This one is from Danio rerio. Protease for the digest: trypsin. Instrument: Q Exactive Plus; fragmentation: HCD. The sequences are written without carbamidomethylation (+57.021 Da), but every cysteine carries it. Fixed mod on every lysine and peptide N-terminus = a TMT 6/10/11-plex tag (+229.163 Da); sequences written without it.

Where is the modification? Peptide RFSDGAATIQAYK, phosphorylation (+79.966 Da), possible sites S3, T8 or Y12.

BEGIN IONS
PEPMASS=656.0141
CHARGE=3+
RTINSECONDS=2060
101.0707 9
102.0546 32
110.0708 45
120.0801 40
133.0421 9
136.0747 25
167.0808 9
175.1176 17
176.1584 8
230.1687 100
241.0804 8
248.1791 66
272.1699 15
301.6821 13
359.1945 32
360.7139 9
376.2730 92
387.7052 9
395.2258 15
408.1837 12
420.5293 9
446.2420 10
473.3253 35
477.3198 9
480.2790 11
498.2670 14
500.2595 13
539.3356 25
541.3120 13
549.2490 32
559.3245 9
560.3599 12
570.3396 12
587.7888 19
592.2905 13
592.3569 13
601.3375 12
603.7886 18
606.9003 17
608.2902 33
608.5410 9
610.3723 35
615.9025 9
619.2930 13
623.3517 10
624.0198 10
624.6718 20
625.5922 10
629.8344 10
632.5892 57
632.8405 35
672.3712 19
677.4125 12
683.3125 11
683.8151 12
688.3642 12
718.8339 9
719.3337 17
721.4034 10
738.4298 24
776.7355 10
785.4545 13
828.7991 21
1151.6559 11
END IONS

site: S3 | peptide: RFS(ph)DGAATIQAYK. The signal assigned to b4²⁺ at 408.1837 and y9 at 1151.6559 is compatible with S3 and not with T8. y2 at 539.3356, y3 at 610.3723 and y4 at 738.4298 will fit S3 but will not fit Y12.

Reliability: confident, 99%
Peak labels:
- y1, 376.2730
- y2, 539.3356
- y3, 610.3723
- y4, 738.4298
- y9, 1151.6559
- b4²⁺, 408.1837
- y4-NH3, 721.4034
- b3-NH3, 683.3125
- b3-H3PO4²⁺, 301.6821
- b4-H3PO4²⁺, 359.1945
- b5-H3PO4²⁺, 387.7052
- b8-H2O²⁺, 549.2490
- b10-H3PO4²⁺, 629.8344
- parent-H3PO4³⁺, 623.3517
- imm. Q, 101.0707
- imm. F, 120.0801
- imm. Y, 136.0747
- tag ion, 230.1687